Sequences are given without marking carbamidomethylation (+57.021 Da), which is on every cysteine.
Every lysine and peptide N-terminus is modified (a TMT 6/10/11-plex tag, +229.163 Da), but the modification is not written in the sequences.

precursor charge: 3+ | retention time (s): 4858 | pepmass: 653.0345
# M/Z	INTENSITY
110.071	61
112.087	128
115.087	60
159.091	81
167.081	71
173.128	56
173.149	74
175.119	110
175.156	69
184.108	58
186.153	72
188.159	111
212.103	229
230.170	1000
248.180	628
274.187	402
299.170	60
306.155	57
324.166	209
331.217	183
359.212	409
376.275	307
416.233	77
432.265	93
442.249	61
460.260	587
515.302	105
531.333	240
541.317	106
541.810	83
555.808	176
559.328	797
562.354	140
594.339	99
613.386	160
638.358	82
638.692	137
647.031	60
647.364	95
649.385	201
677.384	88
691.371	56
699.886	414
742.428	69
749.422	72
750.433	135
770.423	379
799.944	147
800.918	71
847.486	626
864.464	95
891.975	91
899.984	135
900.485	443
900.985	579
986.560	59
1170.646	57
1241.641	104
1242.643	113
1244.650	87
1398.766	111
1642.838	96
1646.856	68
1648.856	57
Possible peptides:
- ETVPNPSRPTSWK, probability 99%
Formula: C82[13C]8H143N21[15N]2O25 | Calculated mass: 1956.0835 Da | Precursor error: -0.9 ppm | Bond coverage: 9 of 12 | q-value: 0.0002 | Protein's organism: Mus musculus | Measured neutral mass: 1956.082 Da
Peak labels: 112.087 immonium R-NH3, 159.091 immonium W, 184.108 PN-CO internal, 212.103 PN internal, 230.170 intact tag, 331.217 a1, 359.212 b1, 376.275 y1, 432.265 a2, 442.249 b2-H2O, 460.260 b2, 531.333 a3, 541.317 b3-H2O, 555.808 b8++, 559.328 b3, 562.354 y2, 594.339 y8++, 647.031 precursor-H2O+++, 647.364 precursor-NH3+++, 649.385 y3, 691.371 y10-NH3++, 699.886 y10++, 742.428 a5, 749.422 y11++, 750.433 y4, 770.423 b5, 799.944 y12++, 847.486 y5, 986.560 y6-NH3, 1170.646 y8-NH3, 1398.766 y10

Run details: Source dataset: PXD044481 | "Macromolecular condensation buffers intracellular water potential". The sample originates from Mus musculus. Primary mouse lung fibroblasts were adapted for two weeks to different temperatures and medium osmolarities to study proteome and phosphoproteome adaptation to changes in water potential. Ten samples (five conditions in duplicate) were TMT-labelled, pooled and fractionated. Experimental condition: material: primary lung fibroblasts; tmt channels: control, hypoosmotic, hyperosmotic, low temperature, high temperature (duplicates) mixed in one run. Peptides were generated by digestion with trypsin. Acquired on Q Exactive with HCD.